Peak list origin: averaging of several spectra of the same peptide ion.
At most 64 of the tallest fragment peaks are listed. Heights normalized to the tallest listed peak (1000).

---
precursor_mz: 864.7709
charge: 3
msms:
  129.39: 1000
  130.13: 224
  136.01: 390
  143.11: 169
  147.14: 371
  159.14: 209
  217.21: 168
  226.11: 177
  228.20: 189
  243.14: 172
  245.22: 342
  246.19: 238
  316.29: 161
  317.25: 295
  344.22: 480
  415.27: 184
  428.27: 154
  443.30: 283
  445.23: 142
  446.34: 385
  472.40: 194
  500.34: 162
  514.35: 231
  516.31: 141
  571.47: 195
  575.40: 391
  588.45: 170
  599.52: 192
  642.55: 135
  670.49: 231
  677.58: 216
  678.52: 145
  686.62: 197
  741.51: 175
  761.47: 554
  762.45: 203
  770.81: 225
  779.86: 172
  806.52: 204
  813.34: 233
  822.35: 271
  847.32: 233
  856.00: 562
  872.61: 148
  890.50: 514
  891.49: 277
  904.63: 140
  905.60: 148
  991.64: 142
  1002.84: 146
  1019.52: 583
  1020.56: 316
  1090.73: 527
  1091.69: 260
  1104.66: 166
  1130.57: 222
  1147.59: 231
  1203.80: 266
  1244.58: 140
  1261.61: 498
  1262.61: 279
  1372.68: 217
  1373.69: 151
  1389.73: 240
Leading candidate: VKPFVVAYEGIQNQEEWEEAVK (prob. 0.99)
Modified residues: none | Formula: C119H178N28O37 | Cleavages seen: 17 of 21 | Order not fixed by the main ion series: V1-K2, P3-F4, E9-G10, A20-V21
Peak assignments: 147.14 (y1), 317.25 (y3), 446.34 (y4), 575.40 (y5), 761.47 (y6), 890.50 (y7), 1019.52 (y8), 1147.59 (y9), 1261.61 (y10), 1389.73 (y11), 228.20 (b2), 472.40 (b4), 571.47 (b5), 670.49 (b6), 741.51 (b7), 904.63 (b8), 1090.73 (b10), 1203.80 (b11), 130.13 (y1-NH3), 428.27 (y4-H2O), 1130.57 (y9-NH3), 1244.58 (y10-NH3), 1372.68 (y11-NH3), 642.55 (a6), 136.01 (imm Y), 159.14 (imm W), 762.45 (y6 iso1), 891.49 (y7 iso1), 1020.56 (y8 iso1), 1091.69 (b10 iso1), 1262.61 (y10 iso1), 1373.69 (y11-NH3 iso1)

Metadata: The sample was sourced from Zea mays. Spectra were acquired by HCD fragmentation. The fragment scans are low resolution (about ±0.5 m/z).